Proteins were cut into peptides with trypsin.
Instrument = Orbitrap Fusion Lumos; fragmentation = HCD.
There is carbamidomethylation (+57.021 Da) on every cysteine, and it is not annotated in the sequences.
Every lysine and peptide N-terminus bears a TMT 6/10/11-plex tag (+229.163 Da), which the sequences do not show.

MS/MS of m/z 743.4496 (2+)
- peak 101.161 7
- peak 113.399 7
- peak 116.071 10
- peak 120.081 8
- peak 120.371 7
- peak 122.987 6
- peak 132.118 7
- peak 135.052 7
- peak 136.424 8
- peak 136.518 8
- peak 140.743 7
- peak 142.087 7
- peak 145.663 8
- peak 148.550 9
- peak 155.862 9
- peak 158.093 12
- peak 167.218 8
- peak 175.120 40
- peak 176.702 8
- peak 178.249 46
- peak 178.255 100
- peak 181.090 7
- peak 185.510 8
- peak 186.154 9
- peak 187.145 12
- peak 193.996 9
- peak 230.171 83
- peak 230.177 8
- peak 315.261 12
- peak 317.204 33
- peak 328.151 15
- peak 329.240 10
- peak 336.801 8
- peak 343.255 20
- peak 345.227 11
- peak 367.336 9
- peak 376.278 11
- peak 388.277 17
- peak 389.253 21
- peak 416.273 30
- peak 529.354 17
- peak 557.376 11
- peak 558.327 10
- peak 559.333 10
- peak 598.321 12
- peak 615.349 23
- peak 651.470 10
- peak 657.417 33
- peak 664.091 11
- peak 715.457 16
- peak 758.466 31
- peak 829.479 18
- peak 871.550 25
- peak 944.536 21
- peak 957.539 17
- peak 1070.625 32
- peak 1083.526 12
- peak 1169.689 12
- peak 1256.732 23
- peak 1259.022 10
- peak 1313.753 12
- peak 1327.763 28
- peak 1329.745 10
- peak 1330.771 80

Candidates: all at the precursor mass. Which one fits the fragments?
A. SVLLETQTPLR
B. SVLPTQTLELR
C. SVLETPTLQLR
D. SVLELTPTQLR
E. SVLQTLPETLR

Choice E (SVLQTLPETLR).

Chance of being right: 99%
Peak assignments: 158.09 y1-NH3; 175.12 y1; 230.17 cleaved tag; 317.20 b1; 328.15 internal-PET; 388.28 a2; 389.25 y3; 416.27 b2; 529.35 b3; 598.32 y5-NH3; 615.35 y5; 657.42 b4; 758.47 b5; 829.48 y7; 871.55 b6; 957.54 y8; 1070.63 y9; 1169.69 y10